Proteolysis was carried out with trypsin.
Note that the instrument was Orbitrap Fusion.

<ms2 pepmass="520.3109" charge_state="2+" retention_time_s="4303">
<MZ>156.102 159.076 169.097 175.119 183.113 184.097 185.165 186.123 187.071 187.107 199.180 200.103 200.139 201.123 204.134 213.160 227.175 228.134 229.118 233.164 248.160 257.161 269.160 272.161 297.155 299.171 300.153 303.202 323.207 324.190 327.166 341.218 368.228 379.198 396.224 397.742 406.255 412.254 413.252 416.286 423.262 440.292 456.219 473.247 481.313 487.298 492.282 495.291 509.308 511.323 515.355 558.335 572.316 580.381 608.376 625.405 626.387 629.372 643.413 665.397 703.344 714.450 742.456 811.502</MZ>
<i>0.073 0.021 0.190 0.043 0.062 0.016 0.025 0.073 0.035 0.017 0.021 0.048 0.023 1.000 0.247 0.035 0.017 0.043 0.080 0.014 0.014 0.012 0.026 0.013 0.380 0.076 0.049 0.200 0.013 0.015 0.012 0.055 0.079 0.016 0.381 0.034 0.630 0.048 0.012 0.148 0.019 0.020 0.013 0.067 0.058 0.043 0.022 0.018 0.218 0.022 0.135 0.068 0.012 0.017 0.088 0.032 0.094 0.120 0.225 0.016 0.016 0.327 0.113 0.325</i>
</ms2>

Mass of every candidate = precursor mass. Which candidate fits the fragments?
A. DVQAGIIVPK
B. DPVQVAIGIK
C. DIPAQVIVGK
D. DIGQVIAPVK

Answer C: DIPAQVIVGK.

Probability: 99%
Labelled peaks:
* 169.097 = internal-PA
* 185.165 = internal-VI-CO
* 186.123 = y(2)-H2O
* 187.107 = y(2)-NH3
* 200.103 = internal-AQ
* 200.139 = internal-QV-CO
* 201.123 = a(2)
* 204.134 = y(2)
* 213.160 = internal-VI
* 228.134 = internal-QV
* 229.118 = b(2)
* 297.155 = internal-PAQ
* 299.171 = internal-AQV
* 303.202 = y(3)
* 341.218 = internal-QVI
* 379.198 = b(4)-H2O
* 396.224 = internal-PAQV
* 397.742 = y(8)-NH3 2+
* 406.255 = y(8) 2+
* 412.254 = internal-AQVI
* 416.286 = y(4)
* 509.308 = internal-PAQVI
* 515.355 = y(5)
* 608.376 = internal-PAQVIV
* 626.387 = y(6)-NH3
* 643.413 = y(6)
* 714.450 = y(7)
* 811.502 = y(8)
Apparently also in the isolation window: DAILAAGGVVR, 2+, precursor 521.31. Ions: y(1) 175.119, b(2) 187.071, b(3) 300.153, y(5) 487.298, y(6) 558.335, y(7) 629.372, y(8) 742.456